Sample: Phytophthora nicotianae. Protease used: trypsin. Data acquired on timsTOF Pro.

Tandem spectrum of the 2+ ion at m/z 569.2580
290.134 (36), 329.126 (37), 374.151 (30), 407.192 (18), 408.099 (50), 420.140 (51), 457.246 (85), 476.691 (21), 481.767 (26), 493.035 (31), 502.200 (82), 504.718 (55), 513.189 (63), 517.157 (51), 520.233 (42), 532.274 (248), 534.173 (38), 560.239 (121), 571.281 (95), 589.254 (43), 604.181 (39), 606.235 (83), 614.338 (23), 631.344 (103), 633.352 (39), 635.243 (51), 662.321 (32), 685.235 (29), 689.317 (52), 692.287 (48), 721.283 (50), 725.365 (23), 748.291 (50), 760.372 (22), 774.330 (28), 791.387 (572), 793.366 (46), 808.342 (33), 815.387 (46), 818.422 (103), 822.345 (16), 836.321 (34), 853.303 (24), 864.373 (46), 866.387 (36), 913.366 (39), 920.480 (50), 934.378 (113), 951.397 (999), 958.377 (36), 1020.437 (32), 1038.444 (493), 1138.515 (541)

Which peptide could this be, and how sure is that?
- VSC[Carbamidomethyl]C[Carbamidomethyl]VNVDGK (99%)

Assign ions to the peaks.
b3-H2O 329.126
int C[Carbamidomethyl]VN 374.151
int SC[Carbamidomethyl]C[Carbamidomethyl] 408.099
int C[Carbamidomethyl]C[Carbamidomethyl]V 420.140
y5 532.274
prec-H2O^2 560.239
b5 606.235
y6 631.344
y7-NH3 774.330
y7 791.387
b8 934.378
y8 951.397
y9-H2O 1020.437
y9 1038.444

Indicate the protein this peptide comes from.
HECT domain-containing protein (L916_21469, W2HRA2), residues 2665 to 2674; it is shared, with other genes numbering 5.